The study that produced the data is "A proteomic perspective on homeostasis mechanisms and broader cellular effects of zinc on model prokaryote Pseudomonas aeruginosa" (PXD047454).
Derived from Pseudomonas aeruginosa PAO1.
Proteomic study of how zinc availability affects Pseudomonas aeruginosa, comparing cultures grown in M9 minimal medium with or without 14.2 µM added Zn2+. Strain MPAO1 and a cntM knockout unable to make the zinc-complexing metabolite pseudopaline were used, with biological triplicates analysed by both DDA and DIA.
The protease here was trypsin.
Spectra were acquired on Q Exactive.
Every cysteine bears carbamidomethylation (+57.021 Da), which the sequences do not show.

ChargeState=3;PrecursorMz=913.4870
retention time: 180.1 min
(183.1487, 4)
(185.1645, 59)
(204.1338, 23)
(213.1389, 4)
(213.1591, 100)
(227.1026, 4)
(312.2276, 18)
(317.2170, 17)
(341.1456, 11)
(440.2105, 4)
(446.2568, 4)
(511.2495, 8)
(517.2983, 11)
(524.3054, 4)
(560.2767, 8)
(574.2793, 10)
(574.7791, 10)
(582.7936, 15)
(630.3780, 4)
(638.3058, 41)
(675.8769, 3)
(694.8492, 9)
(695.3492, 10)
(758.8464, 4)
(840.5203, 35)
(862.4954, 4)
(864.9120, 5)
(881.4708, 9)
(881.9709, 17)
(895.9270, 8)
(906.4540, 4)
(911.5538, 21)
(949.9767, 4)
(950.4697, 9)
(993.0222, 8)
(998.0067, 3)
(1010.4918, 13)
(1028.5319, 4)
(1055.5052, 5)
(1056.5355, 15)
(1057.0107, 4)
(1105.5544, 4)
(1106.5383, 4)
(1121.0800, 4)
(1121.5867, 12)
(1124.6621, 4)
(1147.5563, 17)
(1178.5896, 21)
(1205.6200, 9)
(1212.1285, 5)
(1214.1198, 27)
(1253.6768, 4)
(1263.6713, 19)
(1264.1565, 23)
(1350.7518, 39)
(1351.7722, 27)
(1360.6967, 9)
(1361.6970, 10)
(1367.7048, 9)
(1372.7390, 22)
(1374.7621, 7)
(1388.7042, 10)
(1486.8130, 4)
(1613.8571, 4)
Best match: unassigned
Observed mass: 2737.439 Da